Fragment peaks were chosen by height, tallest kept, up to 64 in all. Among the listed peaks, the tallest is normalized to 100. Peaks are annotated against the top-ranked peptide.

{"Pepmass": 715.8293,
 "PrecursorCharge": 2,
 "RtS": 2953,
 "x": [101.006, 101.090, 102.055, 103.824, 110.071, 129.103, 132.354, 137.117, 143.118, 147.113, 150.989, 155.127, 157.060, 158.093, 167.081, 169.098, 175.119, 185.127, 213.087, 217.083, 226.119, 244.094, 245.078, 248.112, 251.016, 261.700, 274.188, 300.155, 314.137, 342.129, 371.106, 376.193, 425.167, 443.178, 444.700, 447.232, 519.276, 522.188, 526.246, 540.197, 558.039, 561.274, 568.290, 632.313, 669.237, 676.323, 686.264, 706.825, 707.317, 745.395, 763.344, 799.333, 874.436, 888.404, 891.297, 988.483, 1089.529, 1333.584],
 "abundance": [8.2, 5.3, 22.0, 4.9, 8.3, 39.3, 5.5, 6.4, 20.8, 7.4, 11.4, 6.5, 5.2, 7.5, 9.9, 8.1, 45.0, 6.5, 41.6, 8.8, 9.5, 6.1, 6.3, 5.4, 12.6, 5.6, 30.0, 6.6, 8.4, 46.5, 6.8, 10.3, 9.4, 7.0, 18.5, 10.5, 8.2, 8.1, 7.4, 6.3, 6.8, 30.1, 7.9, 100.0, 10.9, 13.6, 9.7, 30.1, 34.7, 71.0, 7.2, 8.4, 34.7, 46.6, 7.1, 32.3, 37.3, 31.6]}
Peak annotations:
mz,ion
175.119,y1
376.193,y3
447.232,y4
561.274,y5
632.313,y6
745.395,y7
874.436,y8
988.483,y9
1089.529,y10
213.087,b2
342.129,b3
443.178,b4
686.264,b6
158.093,y1-NH3
425.167,b4-H2O
540.197,b5-NH3
669.237,b6-NH3
314.137,a3
706.825,prec-H2O++
707.317,prec-NH3++
185.127,int. IA
217.083,int. N[Deamidated]E-CO
244.094,int. NE
245.078,int. N[Deamidated]E
102.055,immonium E
Likeliest peptide: PN[Deamidated]ETNEIANANSR - 99%
Mods: deamidation on N2; Chemical formula: C56H91N19O25; Bonds covered: 10 of 12; From protein: Large ribosomal subunit protein eL19 (RPL19, P84098)

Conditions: The sample analysed here came from Homo sapiens. Conditions of this sample: material: prostate tissue, FFPE radical prostatectomy; method: Super-SILAC spike-in standard, Q Exactive; extract: whole cell protein extract, FASP digest, SAX fractionation. The experiment used HCD for fragmentation.